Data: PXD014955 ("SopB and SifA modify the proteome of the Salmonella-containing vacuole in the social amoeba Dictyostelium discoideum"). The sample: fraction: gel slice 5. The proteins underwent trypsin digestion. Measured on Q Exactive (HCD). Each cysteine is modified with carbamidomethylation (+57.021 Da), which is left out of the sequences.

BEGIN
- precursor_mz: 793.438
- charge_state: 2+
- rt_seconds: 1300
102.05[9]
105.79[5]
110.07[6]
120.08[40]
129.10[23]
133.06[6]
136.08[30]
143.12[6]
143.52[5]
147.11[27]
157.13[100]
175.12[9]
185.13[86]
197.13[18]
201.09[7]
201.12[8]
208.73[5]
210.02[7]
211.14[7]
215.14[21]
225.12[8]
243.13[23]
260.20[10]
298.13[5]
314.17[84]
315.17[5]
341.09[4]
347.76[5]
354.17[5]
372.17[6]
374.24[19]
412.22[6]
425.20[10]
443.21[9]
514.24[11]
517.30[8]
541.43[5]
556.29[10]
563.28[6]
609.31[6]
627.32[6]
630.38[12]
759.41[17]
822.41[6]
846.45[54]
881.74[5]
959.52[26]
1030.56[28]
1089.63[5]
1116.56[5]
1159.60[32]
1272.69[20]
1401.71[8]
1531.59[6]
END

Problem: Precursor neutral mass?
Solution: The neutral mass is 1584.861 Da, from (m/z − 1.00728) × 2.

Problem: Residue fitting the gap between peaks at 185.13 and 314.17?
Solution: The step is 129.04; glutamate (E) has residue mass 129.04 and matches it.

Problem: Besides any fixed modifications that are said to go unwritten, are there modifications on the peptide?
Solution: Yes, list methylation on E11.

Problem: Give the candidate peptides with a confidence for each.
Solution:
* AIEIEALSEIE[Methyl]NLK	90%

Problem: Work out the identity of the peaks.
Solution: 147.11 = y1 +K; 260.20 = y2 +L; 374.24 = y3 +N; 517.30 = y4 +E[Methyl]; 630.38 = y5 +I; 759.41 = y6 +E; 846.45 = y7 +S; 959.52 = y8 +L; 1030.56 = y9 +A; 1159.60 = y10 +E; 1272.69 = y11 +I; 185.13 = b2 +AI; 314.17 = b3 +E; 556.29 = b5 +IE; 627.32 = b6 +A; 129.10 = y1-H2O; 609.31 = b6-H2O; 157.13 = a2; 201.09 = internal-EA; 201.12 = internal-LS; 215.14 = internal-IE-CO; 225.12 = internal-IE-H2O; 243.13 = internal-IE; 372.17 = internal-EIE; 443.21 = internal-EIEA; 102.05 = Imm-E

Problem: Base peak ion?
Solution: The peak at m/z 157.13 comes from a2, that is, the first 2 residues (AI), charge 1+, minus CO.

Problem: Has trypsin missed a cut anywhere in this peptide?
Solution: No missed cleavages.

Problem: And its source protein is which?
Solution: Major vault protein beta (mvpB, P54659, Dictyostelium discoideum), residues 736 to 749.

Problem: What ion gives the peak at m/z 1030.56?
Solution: m/z 1030.56, ion y9, the last 9 residues (ALSEIENLK), charge 1+.